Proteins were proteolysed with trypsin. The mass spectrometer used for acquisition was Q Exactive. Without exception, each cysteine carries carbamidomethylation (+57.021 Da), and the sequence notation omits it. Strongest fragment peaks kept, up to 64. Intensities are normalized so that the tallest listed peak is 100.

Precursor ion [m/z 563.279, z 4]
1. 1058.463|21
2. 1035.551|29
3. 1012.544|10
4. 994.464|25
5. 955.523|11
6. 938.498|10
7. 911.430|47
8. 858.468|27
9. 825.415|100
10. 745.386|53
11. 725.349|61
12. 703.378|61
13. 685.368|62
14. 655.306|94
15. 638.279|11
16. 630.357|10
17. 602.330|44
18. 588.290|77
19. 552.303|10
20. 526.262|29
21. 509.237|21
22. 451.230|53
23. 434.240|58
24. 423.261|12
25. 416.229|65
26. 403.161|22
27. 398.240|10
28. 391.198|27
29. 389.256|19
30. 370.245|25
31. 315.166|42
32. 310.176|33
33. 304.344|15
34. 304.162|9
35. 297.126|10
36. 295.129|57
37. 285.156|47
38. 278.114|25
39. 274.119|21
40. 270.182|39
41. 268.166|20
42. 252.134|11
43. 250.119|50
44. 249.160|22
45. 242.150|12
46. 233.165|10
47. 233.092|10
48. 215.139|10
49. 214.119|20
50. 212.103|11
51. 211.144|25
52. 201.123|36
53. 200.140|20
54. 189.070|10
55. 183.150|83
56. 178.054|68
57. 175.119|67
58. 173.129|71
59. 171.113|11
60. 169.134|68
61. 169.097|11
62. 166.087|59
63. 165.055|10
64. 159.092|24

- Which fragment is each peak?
  588.29 -> y(4), 175.12 -> y(1), 416.23 -> b(4)-H2O, 685.37 -> b(7)-H2O, 725.35 -> y(5), 703.38 -> b(7), 434.24 -> b(4), 451.23 -> y(3), 911.43 -> y(6), 602.33 -> b(6), 391.20 -> int. NYL, 994.46 -> y(7)-CH4SO, 159.09 -> Imm-W, 1058.46 -> y(7), 169.10 -> b(2)-NH3, 304.16 -> y(2)

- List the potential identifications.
  KGFTPATVNYLM(+15.99)WHHFER (99%)
Another precursor seems to contribute: KADPNEPISWELYK (3+, m/z 563.95): 200.14 -> b(2), 310.18 -> y(2), 315.17 -> b(3), 423.26 -> y(3), 526.26 -> b(5), 552.30 -> y(4), 655.31 -> b(6), 825.42 -> y(6), 938.50 -> y(7), 1035.55 -> y(8)